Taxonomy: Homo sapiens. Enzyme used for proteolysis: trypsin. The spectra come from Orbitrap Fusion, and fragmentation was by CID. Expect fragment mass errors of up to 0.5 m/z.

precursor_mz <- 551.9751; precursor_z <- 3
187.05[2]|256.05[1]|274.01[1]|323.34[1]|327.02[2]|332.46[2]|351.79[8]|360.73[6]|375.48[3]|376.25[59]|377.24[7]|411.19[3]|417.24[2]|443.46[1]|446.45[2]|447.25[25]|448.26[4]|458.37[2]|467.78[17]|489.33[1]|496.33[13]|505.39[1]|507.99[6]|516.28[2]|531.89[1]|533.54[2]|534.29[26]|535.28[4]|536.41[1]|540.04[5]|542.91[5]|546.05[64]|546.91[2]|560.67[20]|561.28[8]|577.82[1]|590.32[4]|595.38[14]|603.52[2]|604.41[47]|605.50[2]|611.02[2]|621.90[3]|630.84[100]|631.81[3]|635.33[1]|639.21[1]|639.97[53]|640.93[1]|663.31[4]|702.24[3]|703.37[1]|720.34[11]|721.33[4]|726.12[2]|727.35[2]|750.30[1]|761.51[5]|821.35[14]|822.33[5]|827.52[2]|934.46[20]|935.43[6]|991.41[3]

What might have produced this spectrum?
(tmt)-YIEDAIGESAK(tmt)
ID confidence: 99%

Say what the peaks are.
360.73 = y5^2 | 376.25 = y1 | 377.24 = y1+i | 411.19 = b5^2 | 417.24 = y6^2 | 447.25 = y2 | 448.26 = y2+i | 467.78 = b6^2 | 496.33 = b7^2 | 516.28 = y3-H2O | 534.29 = y3 | 535.28 = y3+i | 546.05 = p-H2O^3 | 560.67 = b8^2 | 595.38 = b9-H2O^2 | 604.41 = b9^2 | 630.84 = b10-H2O^2 | 639.97 = b10^2 | 663.31 = y4 | 720.34 = y5 | 721.33 = y5+i | 821.35 = b5 | 822.33 = b5+i | 934.46 = b6 | 935.43 = b6+i | 991.41 = b7

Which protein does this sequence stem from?
Vesicular glutamate transporter 1 (SLC17A7, Q9P2U7), residues 273 to 283.